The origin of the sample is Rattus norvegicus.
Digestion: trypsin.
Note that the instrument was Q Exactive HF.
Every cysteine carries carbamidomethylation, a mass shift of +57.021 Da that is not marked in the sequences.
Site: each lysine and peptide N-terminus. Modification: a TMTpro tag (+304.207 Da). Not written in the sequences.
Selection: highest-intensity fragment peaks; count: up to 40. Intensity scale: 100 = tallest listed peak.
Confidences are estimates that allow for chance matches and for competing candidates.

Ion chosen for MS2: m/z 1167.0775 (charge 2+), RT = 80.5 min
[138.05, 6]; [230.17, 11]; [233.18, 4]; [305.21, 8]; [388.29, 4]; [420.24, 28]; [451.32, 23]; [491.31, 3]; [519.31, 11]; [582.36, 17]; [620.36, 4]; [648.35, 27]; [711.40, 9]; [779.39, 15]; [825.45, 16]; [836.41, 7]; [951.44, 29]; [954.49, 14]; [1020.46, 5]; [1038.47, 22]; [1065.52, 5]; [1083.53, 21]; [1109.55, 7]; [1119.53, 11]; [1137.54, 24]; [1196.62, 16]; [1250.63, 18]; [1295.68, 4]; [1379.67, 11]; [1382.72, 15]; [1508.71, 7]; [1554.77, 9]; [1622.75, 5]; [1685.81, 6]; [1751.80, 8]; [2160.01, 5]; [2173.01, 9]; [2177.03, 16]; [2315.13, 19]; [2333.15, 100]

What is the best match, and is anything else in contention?
- DVEMGN(deam)SVIEENEMK [almost certain]

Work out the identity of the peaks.
y1 451.32 | y2 582.36 | y3 711.40 | y4 825.45 | y5 954.49 | y6 1083.53 | y7 1196.62 | y8 1295.68 | y9 1382.72 | y11 1554.77 | y12 1685.81 | b1 420.24 | b2 519.31 | b3 648.35 | b4 779.39 | b5 836.41 | b6 951.44 | b7 1038.47 | b8 1137.54 | b9 1250.63 | b10 1379.67 | b11 1508.71 | b12 1622.75 | b13 1751.80 | y6-H2O 1065.52 | b7-H2O 1020.46 | b8-H2O 1119.53 | a2 491.31 | a3 620.36 | a8 1109.55 | prec 2333.15 | intact tag 305.21

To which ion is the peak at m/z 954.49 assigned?
m/z 954.49, ion y5, the last 5 residues (ENEMK), charge 1+.